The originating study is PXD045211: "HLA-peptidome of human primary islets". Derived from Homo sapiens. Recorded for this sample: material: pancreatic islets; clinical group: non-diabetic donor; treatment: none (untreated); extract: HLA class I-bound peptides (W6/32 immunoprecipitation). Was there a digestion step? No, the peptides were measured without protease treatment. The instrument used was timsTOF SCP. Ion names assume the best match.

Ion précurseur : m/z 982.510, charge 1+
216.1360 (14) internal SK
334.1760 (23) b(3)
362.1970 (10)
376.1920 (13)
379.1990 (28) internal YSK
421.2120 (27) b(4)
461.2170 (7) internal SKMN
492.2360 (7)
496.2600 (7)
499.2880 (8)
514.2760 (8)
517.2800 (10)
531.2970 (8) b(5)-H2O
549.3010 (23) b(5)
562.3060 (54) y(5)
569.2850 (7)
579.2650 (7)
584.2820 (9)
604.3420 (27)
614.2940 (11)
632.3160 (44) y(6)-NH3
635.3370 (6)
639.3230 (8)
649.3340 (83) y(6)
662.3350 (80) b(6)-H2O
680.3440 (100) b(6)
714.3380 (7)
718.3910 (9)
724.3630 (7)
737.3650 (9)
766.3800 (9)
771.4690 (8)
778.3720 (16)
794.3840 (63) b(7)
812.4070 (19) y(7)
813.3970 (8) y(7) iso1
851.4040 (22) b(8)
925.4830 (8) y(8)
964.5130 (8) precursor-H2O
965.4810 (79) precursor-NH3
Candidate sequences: {"GLYSKMNGL": "99%"}
Chemical formula: C43H71N11O13S; Calculated monoisotopic mass: 981.4954 Da; Intensity explained: 77%; Bond coverage: 8 of 8; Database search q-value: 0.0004; From protein: Transcription factor GATA-6 (GATA6, Q92908); Protein positions: 415-423; Protein's organism: Homo sapiens; Neutral mass: 981.503 Da; Residues the ladder does not order: none